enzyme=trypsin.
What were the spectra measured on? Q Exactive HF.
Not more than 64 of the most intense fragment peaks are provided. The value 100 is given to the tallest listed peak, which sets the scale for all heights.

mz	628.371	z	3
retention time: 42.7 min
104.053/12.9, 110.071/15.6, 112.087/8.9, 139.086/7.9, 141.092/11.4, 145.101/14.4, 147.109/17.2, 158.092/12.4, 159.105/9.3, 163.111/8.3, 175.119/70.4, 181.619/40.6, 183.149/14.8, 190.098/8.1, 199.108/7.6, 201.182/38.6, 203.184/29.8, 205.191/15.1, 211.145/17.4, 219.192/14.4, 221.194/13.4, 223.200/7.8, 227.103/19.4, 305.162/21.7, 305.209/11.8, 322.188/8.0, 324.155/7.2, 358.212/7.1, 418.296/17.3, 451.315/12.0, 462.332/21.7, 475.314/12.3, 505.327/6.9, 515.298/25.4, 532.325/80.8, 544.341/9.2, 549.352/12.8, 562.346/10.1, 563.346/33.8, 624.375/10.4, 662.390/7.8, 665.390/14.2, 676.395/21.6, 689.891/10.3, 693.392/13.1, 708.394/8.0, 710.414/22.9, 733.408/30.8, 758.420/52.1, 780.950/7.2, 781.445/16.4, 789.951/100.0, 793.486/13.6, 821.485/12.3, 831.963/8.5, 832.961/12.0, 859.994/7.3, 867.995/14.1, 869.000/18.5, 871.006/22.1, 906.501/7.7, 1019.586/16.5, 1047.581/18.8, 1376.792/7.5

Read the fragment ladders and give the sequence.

The neutral mass is 1882.091 Da for the 3+ precursor at m/z 628.371.

y-ion ladder, read starting at the C-terminus, from H2O plus a proton (19.018):
y1 175.119: +156.101 = R
y2 322.188: +147.069 = F
y4 532.325: +210.137 = a gap that fits L/I + P (order open)
y6 758.420: +226.095 = a gap that fits E + P (order open)
Gap from the last y ion to MH+: 1124.68 = unidentified residues

b-ion ladder, read starting at the N-terminus, from a single proton (1.007):
b1 418.296: +417.289 = L/I with the terminal +304.21
b2 505.327: +87.031 = S
b3 693.392: +188.065 = M(+57.02)

From b 693.392, y 758.420 and the neutral mass: 432.29 = K(+304.21)

These steps get as far as [iTRAQ8plex]-LSM[Carbamidomethyl]K[iTRAQ8plex][gap 226.095][gap 210.137]FR, leaving the gaps open. Any L could be I.

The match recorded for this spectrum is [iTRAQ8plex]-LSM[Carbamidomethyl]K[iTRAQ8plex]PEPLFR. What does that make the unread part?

226.095: PE, 226.095 by calculation
210.137: PL, 210.137 by calculation
Total: 1882.096 Da calculated, 1882.091 Da from the precursor.

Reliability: 90%
Fragment assignments:
y1 175.119
y2 322.188
y4 532.325
y6 758.420
y8²⁺ 689.891
y9²⁺ 733.408
b1 418.296
b2 505.327
b3 693.392
b4²⁺ 563.346
b6²⁺ 676.395
y1-NH3 158.092
y2-NH3 305.162
y4-NH3 515.298
a3 665.390
int PEP 324.155
int PLF 358.212
imm M 104.053
imm R-NH3 112.087
cleaved tag 305.209